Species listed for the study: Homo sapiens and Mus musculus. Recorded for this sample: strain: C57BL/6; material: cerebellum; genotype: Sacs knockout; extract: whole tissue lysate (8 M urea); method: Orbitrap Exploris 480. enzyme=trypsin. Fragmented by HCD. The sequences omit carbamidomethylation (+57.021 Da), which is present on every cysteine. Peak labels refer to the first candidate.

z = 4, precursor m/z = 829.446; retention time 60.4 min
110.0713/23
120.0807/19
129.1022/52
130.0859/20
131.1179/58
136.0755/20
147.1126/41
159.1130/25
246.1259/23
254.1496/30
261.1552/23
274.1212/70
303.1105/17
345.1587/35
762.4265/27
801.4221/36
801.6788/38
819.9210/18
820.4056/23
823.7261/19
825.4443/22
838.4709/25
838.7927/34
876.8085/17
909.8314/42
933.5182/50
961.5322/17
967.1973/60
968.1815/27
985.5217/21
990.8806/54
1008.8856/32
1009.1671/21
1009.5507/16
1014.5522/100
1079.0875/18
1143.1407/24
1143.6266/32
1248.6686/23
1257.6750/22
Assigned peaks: 147.1126 -> y1, 261.1552 -> y2, 1079.0875 -> y19++, 1143.1407 -> y20++, 762.4265 -> y20+++, 838.4709 -> y22+++, 909.8314 -> y24+++, 933.5182 -> y25+++, 967.1973 -> y26+++, 990.8806 -> y27+++, 1014.5522 -> y28+++, 274.1212 -> b2, 345.1587 -> b3, 129.1022 -> y1-H2O, 130.0859 -> y1-NH3, 1248.6686 -> y22-NH3++, 819.9210 -> b15-NH3++, 246.1259 -> a2, 303.1105 -> internal CAA
Likeliest peptide: LCAATATILDKPEDRVSVTIRPGMTLLMNK, 90%
Mods: only the fixed ones
Chemical formula: C142H248N40O44S3
Theoretical neutral mass: 3313.7560 Da
Bond coverage: 10 of 29
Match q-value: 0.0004
Protein's organism: Mus musculus
Residues whose order the peaks leave open: L1-C2, T7-I8, L9-D10, P12-M28